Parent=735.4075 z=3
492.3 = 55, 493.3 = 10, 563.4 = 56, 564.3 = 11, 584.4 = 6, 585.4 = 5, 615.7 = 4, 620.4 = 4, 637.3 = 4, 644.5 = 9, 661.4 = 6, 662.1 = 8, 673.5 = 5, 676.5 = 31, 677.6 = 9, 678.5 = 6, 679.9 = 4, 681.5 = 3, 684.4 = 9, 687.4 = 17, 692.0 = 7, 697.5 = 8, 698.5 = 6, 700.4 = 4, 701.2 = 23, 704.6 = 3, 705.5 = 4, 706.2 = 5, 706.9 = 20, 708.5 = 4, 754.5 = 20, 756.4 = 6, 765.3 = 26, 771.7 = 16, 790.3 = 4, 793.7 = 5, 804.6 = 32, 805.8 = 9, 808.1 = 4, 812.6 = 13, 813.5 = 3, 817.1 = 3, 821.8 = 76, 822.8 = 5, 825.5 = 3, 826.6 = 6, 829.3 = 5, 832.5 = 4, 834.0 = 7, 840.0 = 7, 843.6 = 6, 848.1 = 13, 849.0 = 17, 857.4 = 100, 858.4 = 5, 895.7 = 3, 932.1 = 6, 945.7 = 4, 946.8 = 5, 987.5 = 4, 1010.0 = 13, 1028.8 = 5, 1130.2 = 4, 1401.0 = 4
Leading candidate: SVGVIKLPYASN[Deamidated]GIQIAPYGR
Certainty: good
Molecular formula: C101H162N26O29
Monoisotopic mass: 2203.2001 Da
Matched intensity: 69%
Backbone bonds with an ion: 10 of 20
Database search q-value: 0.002
Precursor neutral mass: 2203.201 Da
Residues whose order the peaks leave open: G3-K6, P8-A10, S11-G13, P18-R21
Assignments:
492.3 y4+
493.3 y4+ iso1
563.4 y5+
564.3 y5+ iso1
584.4 b6+
644.5 b13++
676.5 y6+
677.6 y6+ iso1
697.5 b7+
701.2 b14++
706.9 y20+++
754.5 y14++
765.3 b15++
804.6 y7+
805.8 y7+ iso1
812.6 b16-H2O++
821.8 b16++
848.1 b17-H2O++
857.4 b17++
1010.0 y19++
1028.8 b10+
1401.0 b14+

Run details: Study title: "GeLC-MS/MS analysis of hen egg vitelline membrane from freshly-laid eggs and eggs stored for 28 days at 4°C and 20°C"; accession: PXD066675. The biological source of the sample is Gallus gallus. Recorded for this sample: strain: Lohmann Tradition laying hens; material: egg vitelline membrane; time: 28 days storage; treatment: storage at 4 °C. Peptides were generated by digestion with trypsin. Instrument | LTQ Orbitrap Velos. Low-resolution MS/MS; allow 0.5 m/z on fragment masses.